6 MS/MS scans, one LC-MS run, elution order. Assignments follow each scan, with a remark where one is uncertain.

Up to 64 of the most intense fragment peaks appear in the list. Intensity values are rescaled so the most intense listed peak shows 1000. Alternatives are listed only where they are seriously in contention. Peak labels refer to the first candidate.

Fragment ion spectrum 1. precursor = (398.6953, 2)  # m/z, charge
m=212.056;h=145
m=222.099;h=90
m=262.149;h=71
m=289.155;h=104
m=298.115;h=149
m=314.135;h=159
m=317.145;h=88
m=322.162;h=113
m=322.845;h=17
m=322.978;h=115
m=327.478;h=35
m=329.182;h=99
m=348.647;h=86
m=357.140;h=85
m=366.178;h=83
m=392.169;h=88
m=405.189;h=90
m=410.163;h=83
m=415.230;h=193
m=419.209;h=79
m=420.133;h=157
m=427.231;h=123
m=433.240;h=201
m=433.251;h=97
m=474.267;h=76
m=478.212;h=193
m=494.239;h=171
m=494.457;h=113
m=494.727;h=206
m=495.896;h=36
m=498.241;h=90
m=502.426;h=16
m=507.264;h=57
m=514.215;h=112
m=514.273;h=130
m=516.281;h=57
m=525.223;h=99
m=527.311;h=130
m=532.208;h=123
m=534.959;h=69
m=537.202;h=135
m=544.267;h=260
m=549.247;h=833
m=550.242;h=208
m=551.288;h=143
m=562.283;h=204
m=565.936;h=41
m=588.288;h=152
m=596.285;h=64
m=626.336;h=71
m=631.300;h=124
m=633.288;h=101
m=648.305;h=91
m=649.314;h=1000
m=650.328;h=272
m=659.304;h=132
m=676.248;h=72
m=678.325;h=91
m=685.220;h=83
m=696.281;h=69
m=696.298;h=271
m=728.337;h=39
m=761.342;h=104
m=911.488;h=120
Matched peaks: none made
Putative IDs: unidentified

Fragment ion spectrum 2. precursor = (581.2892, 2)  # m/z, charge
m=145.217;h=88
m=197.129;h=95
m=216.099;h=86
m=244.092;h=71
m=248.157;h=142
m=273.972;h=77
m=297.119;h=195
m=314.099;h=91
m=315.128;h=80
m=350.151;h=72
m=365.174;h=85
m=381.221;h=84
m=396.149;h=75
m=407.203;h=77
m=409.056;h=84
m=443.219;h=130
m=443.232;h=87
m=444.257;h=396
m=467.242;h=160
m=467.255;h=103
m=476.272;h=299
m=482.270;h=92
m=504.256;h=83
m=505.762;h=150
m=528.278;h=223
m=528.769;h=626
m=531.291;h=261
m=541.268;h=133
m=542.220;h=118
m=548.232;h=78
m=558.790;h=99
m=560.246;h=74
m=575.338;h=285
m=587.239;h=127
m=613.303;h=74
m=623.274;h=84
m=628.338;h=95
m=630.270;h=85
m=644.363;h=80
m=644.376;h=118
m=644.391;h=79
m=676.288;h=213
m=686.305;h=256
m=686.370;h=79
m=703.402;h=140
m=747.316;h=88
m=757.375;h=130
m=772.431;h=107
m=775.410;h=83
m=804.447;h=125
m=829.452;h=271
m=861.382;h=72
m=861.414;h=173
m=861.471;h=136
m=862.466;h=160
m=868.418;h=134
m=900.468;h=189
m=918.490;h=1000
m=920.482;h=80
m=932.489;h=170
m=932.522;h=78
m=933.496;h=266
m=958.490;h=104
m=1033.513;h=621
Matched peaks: none made
Putative IDs: unassigned
Part of the spectrum fits: SDEGQLSPATR, charge 2, m/z 580.78; its peaks: 444.257 [y4]; 531.291 [y5]; 630.270 [b6]; 644.376 [y6]; 772.431 [y7]; 829.452 [y8]; 958.490 [y9]

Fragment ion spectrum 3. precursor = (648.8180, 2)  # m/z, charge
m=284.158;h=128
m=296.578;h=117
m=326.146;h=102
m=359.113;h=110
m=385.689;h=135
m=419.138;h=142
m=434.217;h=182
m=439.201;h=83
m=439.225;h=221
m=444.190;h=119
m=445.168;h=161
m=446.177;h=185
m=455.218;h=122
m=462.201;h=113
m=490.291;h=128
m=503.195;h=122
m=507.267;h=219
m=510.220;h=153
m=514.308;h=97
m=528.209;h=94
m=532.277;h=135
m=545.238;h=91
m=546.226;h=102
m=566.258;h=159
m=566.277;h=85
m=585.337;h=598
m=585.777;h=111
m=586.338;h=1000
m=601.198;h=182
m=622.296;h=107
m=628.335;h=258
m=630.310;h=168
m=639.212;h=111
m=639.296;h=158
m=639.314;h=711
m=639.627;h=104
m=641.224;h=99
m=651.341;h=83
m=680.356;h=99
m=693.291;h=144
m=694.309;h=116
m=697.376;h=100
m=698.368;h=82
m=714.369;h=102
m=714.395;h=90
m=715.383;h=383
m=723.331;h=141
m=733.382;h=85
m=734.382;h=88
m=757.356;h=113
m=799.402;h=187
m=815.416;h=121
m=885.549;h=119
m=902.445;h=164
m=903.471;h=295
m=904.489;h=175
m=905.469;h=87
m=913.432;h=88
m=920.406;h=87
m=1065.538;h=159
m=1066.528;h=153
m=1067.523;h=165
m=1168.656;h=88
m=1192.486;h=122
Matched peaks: none made
Putative IDs: no reliable match

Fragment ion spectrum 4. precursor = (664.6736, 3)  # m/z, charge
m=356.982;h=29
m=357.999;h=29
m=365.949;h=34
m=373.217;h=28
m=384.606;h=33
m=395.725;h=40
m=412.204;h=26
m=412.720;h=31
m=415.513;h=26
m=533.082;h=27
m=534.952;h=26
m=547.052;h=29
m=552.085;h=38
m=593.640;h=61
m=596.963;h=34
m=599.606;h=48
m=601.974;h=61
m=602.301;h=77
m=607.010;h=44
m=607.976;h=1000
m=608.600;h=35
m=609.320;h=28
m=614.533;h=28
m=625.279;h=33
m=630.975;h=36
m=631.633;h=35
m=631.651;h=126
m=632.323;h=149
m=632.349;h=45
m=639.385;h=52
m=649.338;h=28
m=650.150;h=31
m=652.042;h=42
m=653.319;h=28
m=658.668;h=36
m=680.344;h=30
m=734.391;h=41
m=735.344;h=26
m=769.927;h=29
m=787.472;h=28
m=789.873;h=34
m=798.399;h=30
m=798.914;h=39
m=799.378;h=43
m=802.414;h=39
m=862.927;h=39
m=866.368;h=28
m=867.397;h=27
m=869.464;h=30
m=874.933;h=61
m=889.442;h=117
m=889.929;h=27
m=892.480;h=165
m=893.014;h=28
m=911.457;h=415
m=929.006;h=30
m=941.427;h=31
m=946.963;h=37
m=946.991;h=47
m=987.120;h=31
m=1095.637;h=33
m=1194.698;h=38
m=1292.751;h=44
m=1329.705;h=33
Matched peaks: none made
Putative IDs: unknown

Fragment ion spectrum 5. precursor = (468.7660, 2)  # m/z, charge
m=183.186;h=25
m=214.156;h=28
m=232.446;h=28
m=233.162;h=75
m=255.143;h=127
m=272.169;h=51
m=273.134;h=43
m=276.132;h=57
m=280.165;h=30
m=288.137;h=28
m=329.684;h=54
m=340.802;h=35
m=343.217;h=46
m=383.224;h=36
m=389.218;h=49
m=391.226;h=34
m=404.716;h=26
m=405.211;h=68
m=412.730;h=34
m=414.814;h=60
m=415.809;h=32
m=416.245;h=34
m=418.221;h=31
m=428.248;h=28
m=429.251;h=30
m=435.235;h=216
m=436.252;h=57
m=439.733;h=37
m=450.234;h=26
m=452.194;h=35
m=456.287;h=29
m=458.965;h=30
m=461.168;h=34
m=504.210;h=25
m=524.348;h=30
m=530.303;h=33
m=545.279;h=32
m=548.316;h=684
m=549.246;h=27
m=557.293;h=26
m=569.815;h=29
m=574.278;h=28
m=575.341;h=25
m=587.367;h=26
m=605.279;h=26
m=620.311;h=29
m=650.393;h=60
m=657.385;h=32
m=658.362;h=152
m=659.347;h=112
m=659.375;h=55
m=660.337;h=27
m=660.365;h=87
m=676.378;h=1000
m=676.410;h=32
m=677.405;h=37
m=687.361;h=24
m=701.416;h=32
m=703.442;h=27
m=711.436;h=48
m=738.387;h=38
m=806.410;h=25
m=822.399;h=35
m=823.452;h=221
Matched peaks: 676.378 [y5]; 548.316 [y4]; 823.452 [y6]; 435.235 [y3]; 255.143 [y2-NH3]; 659.347 [y5-NH3]; 233.162 [a2]; 405.211 [QLY internal]; 276.132 [FQ internal]; 272.169 [y2]; 389.218 [b3]; 806.410 [y6-NH3]
Putative IDs:
#1 LFQLYPR	probable, 95%
Calculated monoisotopic mass: 935.5229 Da | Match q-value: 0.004 | From protein: Large ribosomal subunit protein mL41 (MRPL41, Q8IXM3) | Position in protein: 127-133 | Protein's organism: Homo sapiens

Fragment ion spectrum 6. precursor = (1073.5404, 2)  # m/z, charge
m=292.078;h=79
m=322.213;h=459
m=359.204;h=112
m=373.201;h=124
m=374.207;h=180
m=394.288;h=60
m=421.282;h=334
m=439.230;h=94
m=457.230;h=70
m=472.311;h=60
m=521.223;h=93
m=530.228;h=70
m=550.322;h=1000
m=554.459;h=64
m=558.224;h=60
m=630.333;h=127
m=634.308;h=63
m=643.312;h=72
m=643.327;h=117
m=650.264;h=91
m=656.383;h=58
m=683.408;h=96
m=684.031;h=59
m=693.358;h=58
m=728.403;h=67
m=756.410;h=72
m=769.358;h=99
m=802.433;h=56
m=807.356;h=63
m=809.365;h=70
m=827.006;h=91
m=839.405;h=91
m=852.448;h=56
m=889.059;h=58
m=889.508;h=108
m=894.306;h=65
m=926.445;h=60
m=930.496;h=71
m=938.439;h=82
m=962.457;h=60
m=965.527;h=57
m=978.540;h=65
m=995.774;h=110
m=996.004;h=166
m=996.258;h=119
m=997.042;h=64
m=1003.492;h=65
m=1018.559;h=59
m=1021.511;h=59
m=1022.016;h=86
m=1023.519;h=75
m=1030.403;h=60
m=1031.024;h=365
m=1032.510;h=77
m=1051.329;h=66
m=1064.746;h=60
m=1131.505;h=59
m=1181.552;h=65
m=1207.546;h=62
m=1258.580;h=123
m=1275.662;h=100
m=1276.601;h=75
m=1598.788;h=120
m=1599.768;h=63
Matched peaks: 1258.580 [b14-H2O]; 1275.662 [y12]; 1276.601 [b14]
Putative IDs:
#1 M[+15.9949]SAGGASVPPPPNPAVSFPPPR	uncertain, 55%
#2 DFNRTPGSRQASPTEVVER	outside chance, 15%
The evidence is split between these peptides.

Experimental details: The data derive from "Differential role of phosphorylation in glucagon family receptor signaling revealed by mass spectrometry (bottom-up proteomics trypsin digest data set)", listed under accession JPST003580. The material is from Homo sapiens. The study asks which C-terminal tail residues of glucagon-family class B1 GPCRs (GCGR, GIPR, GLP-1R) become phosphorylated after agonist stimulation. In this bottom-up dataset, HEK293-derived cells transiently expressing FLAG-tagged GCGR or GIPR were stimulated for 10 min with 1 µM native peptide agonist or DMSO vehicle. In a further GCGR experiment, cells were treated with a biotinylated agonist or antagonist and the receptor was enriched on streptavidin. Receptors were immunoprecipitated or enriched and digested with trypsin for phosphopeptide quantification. Conditions of this sample: strain: FreeStyle 293-F; material: cells; treatment: biotinylated GCGR agonist; dose: 1 µM; time: 10 min. For digestion, trypsin was used.